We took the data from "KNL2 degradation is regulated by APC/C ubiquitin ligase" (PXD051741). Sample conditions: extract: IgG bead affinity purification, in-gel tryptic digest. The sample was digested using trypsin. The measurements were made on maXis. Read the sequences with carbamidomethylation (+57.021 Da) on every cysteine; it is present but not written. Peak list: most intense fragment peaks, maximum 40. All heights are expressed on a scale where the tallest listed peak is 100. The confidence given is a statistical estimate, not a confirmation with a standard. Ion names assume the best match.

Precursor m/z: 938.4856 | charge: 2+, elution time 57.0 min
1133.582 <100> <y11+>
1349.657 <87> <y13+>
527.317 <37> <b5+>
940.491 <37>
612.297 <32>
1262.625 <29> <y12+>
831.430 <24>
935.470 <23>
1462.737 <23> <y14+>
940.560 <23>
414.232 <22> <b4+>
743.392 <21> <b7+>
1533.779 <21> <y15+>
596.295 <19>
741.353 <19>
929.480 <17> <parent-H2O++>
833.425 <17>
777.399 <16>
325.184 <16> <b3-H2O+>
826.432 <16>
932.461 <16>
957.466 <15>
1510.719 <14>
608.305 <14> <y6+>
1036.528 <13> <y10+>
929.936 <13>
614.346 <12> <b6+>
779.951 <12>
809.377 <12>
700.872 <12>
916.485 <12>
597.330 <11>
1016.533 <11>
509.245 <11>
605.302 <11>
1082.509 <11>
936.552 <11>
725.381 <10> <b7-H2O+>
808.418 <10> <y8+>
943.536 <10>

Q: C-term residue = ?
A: Residue: lysine (K).

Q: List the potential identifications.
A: LTQALSEPVESLFEAGGK, 0.99

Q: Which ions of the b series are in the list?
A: b4, b5, b6 and b7.

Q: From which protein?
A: Protein ROOT HAIR DEFECTIVE 3 homolog 2 (At5g45160, Q9FKE9), residues 464 to 481 (other genes whose proteins hold it: 3).

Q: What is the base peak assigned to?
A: Peak m/z 1133.582 -> y11+: the last 11 residues (PVESLFEAGGK), charge 1+.